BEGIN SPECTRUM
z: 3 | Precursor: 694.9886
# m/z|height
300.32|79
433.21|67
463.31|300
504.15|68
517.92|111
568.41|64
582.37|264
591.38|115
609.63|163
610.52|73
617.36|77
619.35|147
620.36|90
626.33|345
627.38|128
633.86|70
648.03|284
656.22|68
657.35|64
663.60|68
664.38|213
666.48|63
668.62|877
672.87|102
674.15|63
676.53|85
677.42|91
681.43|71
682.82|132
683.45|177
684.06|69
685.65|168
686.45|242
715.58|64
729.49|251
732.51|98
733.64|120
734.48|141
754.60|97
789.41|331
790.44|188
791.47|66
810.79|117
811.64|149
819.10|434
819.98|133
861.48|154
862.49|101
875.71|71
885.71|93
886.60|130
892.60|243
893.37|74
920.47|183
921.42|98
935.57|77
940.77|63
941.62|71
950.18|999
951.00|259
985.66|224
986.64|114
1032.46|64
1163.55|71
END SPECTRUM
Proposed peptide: IADFGLC[Carbamidomethyl]KEEMYYGASTK - almost certain, 99%
Monoisotopic mass: 2081.9438 Da
Intensity explained: 45%
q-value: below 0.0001
Observed mass: 2081.944 Da
Order not shown by the fragments: C7-E9, G14-K18
Annotation:
ion	m/z
b3	300.32
y5	463.31
b5	504.15
b9++	517.92
b10++	582.37
b6	617.36
y6	626.33
y6 isotope	627.38
y16+++	633.86
b11++	648.03
b12++	729.49
y7	789.41
y14++	819.10
y15++	892.60
y8	920.47
y8 isotope	921.42
y16++	950.18
y17++	985.66
y9-NH3	1032.46
b10	1163.55

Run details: Sample origin: Magallana gigas. The sample: material: gill mitochondria; extract: phosphoprotein-enriched mitochondrial proteins. For digestion, trypsin was used. Fragments were measured at unit resolution, so match them within 0.5 m/z.